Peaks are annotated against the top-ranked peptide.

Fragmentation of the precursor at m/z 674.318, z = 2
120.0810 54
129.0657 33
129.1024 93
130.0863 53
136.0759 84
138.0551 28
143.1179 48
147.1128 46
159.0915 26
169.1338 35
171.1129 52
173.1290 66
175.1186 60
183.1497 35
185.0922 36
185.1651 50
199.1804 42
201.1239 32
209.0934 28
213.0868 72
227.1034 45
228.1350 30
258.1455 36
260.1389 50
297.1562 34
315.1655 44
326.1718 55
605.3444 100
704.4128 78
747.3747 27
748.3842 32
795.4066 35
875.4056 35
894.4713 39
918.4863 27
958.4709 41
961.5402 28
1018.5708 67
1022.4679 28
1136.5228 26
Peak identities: {"120.0810": "immonium F", "129.1024": "y1-H2O+", "130.0863": "y1-NH3+", "136.0759": "immonium Y", "147.1128": "y1+", "185.0922": "a2+", "213.0868": "b2+", "326.1718": "b3+", "795.4066": "y7-CH4SO+", "958.4709": "y8-CH4SO+", "1022.4679": "y8+"}
Leading candidate: DPIYFATM[Oxidation]M[Oxidation]VK
Chance of being right: 0.90
Modified residues: oxidation on M8 and oxidation on M9
Monoisotopic mass: 1346.6250 Da
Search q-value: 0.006
Measured neutral mass: 1346.621 Da
Order not shown by the fragments: D1-P2, Y4-V10

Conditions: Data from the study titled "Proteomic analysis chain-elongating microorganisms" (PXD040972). Recorded for this sample: organism: Clostridium kluyveri-dominated enrichment culture; material: cell pellet; medium: mineral medium. The digestion used trypsin. Instrument: Q Exactive (fragmentation by HCD).